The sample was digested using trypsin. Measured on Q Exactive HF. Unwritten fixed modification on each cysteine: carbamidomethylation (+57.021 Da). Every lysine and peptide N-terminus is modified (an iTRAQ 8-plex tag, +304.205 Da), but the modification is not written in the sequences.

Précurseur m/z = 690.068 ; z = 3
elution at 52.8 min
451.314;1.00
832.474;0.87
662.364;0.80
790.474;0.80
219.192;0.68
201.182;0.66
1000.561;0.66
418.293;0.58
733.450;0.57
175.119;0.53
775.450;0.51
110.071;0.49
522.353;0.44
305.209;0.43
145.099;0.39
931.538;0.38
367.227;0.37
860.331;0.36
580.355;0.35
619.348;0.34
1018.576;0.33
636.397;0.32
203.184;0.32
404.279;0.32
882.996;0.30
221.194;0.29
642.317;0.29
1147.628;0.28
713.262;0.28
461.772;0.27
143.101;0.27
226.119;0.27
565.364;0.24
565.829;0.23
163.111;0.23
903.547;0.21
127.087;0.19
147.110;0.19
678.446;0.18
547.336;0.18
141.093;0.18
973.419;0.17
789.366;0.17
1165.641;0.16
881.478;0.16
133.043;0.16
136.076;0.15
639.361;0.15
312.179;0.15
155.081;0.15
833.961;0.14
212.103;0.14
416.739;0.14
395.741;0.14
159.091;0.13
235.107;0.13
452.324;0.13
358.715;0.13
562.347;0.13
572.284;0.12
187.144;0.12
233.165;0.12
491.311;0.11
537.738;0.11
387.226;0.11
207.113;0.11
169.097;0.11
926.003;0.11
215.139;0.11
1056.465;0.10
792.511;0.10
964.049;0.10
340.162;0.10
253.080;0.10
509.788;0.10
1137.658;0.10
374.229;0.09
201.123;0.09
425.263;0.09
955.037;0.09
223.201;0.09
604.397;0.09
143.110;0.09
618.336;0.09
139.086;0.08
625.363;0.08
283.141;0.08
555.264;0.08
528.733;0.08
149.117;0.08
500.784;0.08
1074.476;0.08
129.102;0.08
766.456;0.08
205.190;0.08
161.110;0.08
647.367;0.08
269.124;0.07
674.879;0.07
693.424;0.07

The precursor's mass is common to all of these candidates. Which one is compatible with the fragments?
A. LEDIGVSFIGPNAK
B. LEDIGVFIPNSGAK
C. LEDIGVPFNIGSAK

A

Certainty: 99%
Labelled peaks:
ion	m/z
y1	451.314
y2	522.353
y3	636.397
y4	733.450
y4^2	367.227
y5	790.474
y5^2	395.741
y6	903.547
y8	1137.658
y10^2	647.367
b1	418.293
b2	547.336
b3	662.364
b4	775.450
b5	832.474
b6	931.538
b7	1018.576
b8	1165.641
y4-NH3^2	358.715
y5-NH3^2	387.226
b7-H2O	1000.561
b8-H2O	1147.628
int. GPN	269.124
int. PNA	283.141
int. GPNA	340.162